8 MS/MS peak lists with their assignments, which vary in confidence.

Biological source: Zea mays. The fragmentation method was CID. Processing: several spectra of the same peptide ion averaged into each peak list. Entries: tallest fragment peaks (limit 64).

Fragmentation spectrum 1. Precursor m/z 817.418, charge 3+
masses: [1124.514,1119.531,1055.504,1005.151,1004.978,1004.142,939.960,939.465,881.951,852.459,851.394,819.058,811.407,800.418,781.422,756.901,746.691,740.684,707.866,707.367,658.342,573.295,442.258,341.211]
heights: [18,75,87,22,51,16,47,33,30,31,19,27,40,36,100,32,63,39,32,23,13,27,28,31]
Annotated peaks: {"781.422": "y7", "852.459": "y8", "707.367": "y13^2", "756.901": "y14^2", "800.418": "y15^2", "881.951": "y16^2", "939.465": "y17^2", "1004.978": "y18^2", "1055.504": "y19^2", "1119.531": "y20^2", "746.691": "y20^3", "341.211": "b3", "442.258": "b4", "573.295": "b5", "851.394": "b7", "811.407": "precursor-18^3", "707.866": "y13^2 isotope", "939.960": "y17^2 isotope"}
Candidate sequences:
1. LVQTMDYSVVVFDTAPTGHTLR [90%]
Theoretical neutral mass: 2449.2311 Da | Explained intensity: 85%

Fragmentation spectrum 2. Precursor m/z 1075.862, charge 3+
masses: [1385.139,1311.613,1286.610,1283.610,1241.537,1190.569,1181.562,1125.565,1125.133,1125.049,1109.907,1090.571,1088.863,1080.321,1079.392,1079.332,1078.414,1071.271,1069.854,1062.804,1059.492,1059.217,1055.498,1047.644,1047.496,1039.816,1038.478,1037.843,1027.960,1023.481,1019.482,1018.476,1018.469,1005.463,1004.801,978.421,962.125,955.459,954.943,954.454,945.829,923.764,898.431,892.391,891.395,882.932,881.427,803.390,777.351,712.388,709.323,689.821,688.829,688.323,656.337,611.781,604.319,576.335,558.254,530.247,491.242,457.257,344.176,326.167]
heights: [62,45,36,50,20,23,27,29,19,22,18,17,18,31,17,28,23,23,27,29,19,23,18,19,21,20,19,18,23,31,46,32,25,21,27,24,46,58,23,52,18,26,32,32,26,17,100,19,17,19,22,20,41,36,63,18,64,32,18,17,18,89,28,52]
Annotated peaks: {"656.337": "y7", "898.431": "y10", "1181.562": "y12", "688.323": "y14^2", "954.454": "y20^2", "1018.476": "y21^2", "1311.613": "y27^2", "1385.139": "y28^2", "344.176": "b3", "457.257": "b4", "604.319": "b5", "891.395": "b8", "978.421": "b9", "1190.569": "b11", "326.167": "b3-18", "1059.492": "b10-18", "576.335": "a5", "1069.854": "precursor-18^3", "491.242": "internal TEIF", "688.829": "y14^2 isotope", "954.943": "y20^2 isotope"}
Candidate sequences:
1. LTEIFGDDSVLQFGGGTLGHPWGNAPGAAANR [90%]
Theoretical neutral mass: 3224.5639 Da | Explained intensity: 42% | Organism: Zea mays

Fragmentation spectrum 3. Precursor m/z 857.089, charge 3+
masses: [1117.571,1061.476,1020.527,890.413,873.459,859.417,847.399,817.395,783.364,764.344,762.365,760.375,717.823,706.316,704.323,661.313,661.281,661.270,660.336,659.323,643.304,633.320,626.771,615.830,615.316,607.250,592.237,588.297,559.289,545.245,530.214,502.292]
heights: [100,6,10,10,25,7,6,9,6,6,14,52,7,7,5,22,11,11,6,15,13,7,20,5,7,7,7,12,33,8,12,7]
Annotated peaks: {"588.297": "y6", "659.323": "y7", "760.375": "y8", "873.459": "y9", "1020.527": "y10", "1117.571": "y11", "559.289": "y11^2", "615.830": "y12^2", "661.313": "b6", "762.365": "b7", "890.413": "b8", "530.214": "b5-18", "643.304": "b6-18", "633.320": "a6", "660.336": "y7 isotope"}
Candidate sequences:
1. MELSSLTQTNM[Oxidation]SLPFITATADGPK [90%]
Theoretical neutral mass: 2568.2451 Da | Explained intensity: 71%

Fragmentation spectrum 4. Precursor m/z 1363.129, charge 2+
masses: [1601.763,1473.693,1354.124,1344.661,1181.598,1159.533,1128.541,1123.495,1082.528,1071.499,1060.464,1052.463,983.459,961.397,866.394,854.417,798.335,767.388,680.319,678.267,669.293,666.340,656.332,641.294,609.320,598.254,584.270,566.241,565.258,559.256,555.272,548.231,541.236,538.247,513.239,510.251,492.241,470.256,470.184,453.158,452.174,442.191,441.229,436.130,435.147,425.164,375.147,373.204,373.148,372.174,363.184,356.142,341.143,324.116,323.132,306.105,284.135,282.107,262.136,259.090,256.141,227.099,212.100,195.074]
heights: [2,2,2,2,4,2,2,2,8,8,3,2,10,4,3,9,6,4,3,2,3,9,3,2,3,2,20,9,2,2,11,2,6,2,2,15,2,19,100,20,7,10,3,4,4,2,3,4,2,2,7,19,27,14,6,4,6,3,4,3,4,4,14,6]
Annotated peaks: {"262.136": "y2", "363.184": "y3", "510.251": "y4", "609.320": "y5", "666.340": "y6", "767.388": "y7", "854.417": "y8", "983.459": "y9", "1082.528": "y10", "1181.598": "y11", "1344.661": "y12", "1473.693": "y13", "1601.763": "y15", "1071.499": "y20^2", "492.241": "y4-18", "195.074": "b2-18", "324.116": "b3-18", "453.158": "b4-18", "566.241": "b5-18", "1354.124": "precursor-18^2", "356.142": "internal PEE", "372.174": "internal EEI", "373.148": "internal WGE", "375.147": "internal ESTG", "541.236": "internal PWGEA", "598.254": "internal PWGEAG"}
Candidate sequences:
1. N[Deamidated]PEEIPWGEAGAEYVVESTGVFTDK [99%]
Theoretical neutral mass: 2724.2443 Da | Explained intensity: 36%

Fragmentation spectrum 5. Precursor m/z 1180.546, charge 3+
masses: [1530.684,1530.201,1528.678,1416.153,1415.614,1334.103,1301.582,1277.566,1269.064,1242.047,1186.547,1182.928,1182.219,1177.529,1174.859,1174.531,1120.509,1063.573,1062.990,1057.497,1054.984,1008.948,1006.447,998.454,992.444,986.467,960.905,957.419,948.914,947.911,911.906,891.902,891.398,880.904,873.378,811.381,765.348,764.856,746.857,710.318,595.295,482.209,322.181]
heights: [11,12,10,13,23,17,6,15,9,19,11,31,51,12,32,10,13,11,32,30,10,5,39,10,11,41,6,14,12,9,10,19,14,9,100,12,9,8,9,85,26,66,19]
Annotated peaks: {"322.181": "y2", "482.209": "y3", "595.295": "y4", "710.318": "y5", "873.378": "y6", "986.467": "y7", "1057.497": "y8", "1186.547": "y9", "1415.614": "y11", "1528.678": "y12", "764.856": "y12^2", "1063.573": "b10", "746.857": "b14^2", "811.381": "b15^2", "891.398": "b16^2", "1006.447": "b18^2", "1062.990": "b19^2", "1120.509": "b20^2", "1177.529": "b21^2", "1242.047": "b22^2", "1277.566": "b23^2", "1334.103": "b24^2", "947.911": "b17-18^2", "1269.064": "b23-17^2", "1174.859": "precursor-17^3", "765.348": "y12^2 isotope", "891.902": "b16^2 isotope"}
Candidate sequences:
1. NATLSVHQLVENADQ[Deamidated]C[Carbamidomethyl]MVLDNEALYDIC[Carbamidomethyl]FR [60%]
2. NATLSVHQLVEN[Deamidated]ADQC[Carbamidomethyl]MVLDNEALYDIC[Carbamidomethyl]FR [35%]
3. N[Deamidated]ATLSVHQLVENADQC[Carbamidomethyl]MVLDNEALYDIC[Carbamidomethyl]FR [5%]
These differ only in where the modification sits.

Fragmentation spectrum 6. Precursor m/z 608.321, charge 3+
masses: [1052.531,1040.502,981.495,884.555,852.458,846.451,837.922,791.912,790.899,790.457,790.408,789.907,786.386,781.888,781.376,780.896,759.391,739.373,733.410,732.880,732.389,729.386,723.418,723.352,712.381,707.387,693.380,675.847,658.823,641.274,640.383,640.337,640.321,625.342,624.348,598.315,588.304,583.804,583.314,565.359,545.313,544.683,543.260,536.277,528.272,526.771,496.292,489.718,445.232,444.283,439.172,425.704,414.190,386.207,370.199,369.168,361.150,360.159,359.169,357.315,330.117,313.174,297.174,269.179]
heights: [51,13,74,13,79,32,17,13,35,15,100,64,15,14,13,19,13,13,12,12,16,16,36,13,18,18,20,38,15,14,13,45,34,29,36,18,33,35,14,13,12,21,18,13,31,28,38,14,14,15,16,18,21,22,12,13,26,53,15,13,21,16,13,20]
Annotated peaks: {"496.292": "y4", "624.348": "y5", "723.418": "y6", "852.458": "y7", "981.495": "y8", "1052.531": "y9", "526.771": "y9^2", "583.314": "y10^2", "640.337": "y11^2", "675.847": "y12^2", "732.389": "y13^2", "789.907": "y14^2", "846.451": "y15^2", "360.159": "b3", "780.896": "y14-18^2", "781.376": "y14-17^2", "837.922": "y15-17^2", "370.199": "internal ANLA", "414.190": "internal N[Deamidated]LAN", "625.342": "y5 isotope", "732.880": "y13^2 isotope", "781.888": "y14-17^2 isotope", "790.408": "y14^2 isotope", "790.899": "y14^2 2nd isotope"}
Candidate sequences:
1. MLN[Deamidated]LANLAEEVQIAHR [98%]
Theoretical neutral mass: 1821.9407 Da | Explained intensity: 56% | Organism: Zea mays

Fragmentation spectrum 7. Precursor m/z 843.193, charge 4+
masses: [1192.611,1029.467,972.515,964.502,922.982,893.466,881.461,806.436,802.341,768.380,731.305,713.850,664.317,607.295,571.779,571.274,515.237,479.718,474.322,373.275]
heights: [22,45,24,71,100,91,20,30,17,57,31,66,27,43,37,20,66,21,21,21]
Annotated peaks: {"373.275": "y3", "474.322": "y4", "806.436": "y7", "893.466": "y8", "964.502": "y9", "1192.611": "y11", "922.982": "y19^2", "972.515": "y20^2", "571.274": "b5", "731.305": "b6", "1029.467": "b9"}
Candidate sequences:
1. NLSQQC[Carbamidomethyl]LNALANVVPGLIGGSADLASSNMTLLK [90%]
Theoretical neutral mass: 3368.7432 Da | Explained intensity: 57% | Organism: Zea mays

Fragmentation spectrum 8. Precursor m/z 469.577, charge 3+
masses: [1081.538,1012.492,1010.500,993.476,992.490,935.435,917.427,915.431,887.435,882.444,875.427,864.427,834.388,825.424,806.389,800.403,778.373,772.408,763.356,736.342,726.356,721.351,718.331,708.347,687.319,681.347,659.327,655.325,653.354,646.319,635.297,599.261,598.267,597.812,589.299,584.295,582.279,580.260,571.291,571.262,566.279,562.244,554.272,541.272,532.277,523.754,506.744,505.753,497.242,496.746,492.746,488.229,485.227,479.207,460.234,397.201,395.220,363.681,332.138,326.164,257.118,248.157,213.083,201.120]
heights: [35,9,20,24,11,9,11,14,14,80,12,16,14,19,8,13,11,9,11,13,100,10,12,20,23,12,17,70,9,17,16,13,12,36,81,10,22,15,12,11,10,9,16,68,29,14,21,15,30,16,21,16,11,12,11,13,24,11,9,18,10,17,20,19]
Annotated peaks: {"248.157": "y2", "395.220": "y3", "532.277": "y4", "589.299": "y5", "726.356": "y6", "363.681": "y6^2", "825.424": "y7", "882.444": "y8", "1010.500": "y9", "505.753": "y9^2", "1081.538": "y10", "541.272": "y10^2", "597.812": "y11^2", "655.325": "y12^2", "213.083": "b2", "326.164": "b3", "397.201": "b4", "582.279": "b6", "681.347": "b7", "875.427": "b9", "506.744": "b10^2", "571.291": "y5-18", "708.347": "y6-18", "864.427": "y8-18", "992.490": "y9-18", "993.476": "y9-17", "496.746": "y9-18^2", "497.242": "y9-17^2", "646.319": "y12-18^2", "653.354": "a7", "257.118": "internal AQG", "332.138": "internal HGH", "479.207": "internal HGHF"}
Candidate sequences:
1. PDIAQGVHGHFTK [99%]
Theoretical neutral mass: 1405.7102 Da | Explained intensity: 69%